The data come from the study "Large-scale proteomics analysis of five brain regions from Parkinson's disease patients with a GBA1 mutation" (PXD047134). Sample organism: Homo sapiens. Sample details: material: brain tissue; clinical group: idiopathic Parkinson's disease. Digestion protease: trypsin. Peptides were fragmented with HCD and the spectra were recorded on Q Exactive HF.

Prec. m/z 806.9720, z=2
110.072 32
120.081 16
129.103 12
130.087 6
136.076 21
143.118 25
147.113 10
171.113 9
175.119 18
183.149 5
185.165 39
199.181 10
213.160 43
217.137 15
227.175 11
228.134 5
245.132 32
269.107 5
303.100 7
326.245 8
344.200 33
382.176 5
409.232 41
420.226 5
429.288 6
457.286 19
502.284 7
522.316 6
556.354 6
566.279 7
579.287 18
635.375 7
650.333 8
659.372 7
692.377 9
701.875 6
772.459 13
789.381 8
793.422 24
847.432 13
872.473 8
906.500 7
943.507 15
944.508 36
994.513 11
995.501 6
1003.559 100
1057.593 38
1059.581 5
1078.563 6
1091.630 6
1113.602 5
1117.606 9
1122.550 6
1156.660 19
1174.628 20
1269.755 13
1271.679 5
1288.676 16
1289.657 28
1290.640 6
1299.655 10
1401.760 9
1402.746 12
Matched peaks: 175.119 y1 +R; 409.232 y3 +PH; 522.316 y4 +I; 659.372 y5 +H; 772.459 y6 +L; 944.508 y8 +GD; 1057.593 y9 +L; 1156.660 y10 +V; 1269.755 y11 +L; 635.375 y11^2; 245.132 b2 +ML; 344.200 b3 +V; 457.286 b4 +L; 556.354 b5 +V; 1091.630 b10; 217.137 a2; 429.288 a4; 326.245 int. LVL; 110.072 imm H
Suggested sequence: MLVLVLGDLHIPHR
Confidence: secure
Mods: none
Theoretical neutral mass: 1611.9283 Da
Taxon: Homo sapiens
Further peaks fit a co-eluting peptide: LLYMHMLGYPAHFGQLEC(+57.02)LK (3+, m/z 807.74): 147.113 y1; 227.175 b2; 420.226 y3; 789.381 b6; 847.432 y7; 1122.550 b9; 1290.640 b11; 1299.655 y11